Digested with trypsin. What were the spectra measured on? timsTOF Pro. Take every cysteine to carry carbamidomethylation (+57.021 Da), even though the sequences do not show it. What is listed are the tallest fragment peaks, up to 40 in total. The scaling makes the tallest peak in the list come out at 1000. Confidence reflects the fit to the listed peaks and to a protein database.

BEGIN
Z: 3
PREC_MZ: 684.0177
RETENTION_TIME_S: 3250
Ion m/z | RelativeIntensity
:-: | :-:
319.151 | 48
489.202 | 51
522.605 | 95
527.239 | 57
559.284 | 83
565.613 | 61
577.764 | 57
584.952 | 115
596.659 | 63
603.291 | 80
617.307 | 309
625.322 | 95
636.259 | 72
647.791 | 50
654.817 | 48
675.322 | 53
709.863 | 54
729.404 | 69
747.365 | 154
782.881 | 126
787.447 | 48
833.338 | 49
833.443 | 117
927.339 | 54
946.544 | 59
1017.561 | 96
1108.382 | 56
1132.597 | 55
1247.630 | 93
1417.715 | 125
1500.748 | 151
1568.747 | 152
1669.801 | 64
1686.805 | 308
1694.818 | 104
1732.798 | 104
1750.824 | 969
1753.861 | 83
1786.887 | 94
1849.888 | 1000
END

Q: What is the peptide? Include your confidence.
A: SIVGEM(+15.99)GLDDALSSRDQIK, 0.90

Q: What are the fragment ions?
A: 782.88 is y14^2, 833.44 is y7, 946.54 is y8, 1017.56 is y9, 1132.60 is y10, 1247.63 is y11, 1417.72 is y13, 1732.80 is y16-H2O, 1750.82 is y16, 1849.89 is y17